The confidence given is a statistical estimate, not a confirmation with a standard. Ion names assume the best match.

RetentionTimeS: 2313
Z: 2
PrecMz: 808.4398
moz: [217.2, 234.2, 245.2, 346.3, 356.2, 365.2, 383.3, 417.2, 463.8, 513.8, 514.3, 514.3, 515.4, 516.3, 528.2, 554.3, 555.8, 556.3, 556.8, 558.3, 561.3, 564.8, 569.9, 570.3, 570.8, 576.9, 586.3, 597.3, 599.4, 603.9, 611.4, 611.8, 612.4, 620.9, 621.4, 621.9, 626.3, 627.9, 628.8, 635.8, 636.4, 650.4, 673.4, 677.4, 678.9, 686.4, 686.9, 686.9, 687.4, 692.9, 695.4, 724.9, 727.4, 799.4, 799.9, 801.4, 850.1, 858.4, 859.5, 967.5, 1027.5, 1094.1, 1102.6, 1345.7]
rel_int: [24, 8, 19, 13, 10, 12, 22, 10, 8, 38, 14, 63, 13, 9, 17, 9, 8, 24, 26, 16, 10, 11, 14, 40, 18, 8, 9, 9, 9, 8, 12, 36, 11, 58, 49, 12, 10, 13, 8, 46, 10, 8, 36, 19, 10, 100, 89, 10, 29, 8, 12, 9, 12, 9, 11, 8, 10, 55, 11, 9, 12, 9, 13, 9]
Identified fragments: {"346.3": "y3 +ITL", "514.3": "y5 +PA", "686.4": "y13 2+", "245.2": "b2 +MI", "801.4": "b7", "1102.6": "b10 +STL", "635.8": "b12 2+ +PA", "556.3": "b5-H2O", "217.2": "a2", "417.2": "y4 or a4", "799.4": "precursor-H2O 2+", "515.4": "y5 M+1"}
Proposed peptide: MIPCEKVSTLPAITL [near certain]
Theoretical neutral mass: 1614.8725 Da; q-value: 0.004; From protein: Cathepsin D (CTSD, P07339); Organism: Homo sapiens; Measured neutral mass: 1614.865 Da

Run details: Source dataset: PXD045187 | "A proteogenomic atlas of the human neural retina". Material from Homo sapiens was analysed. Experimental condition: material: neural retina; clinical group: healthy (no visual impairment). Digestion of the proteins employed chymotrypsin. The instrument used was timsTOF Pro 2. MS2 resolution: low (0.5 m/z tolerance).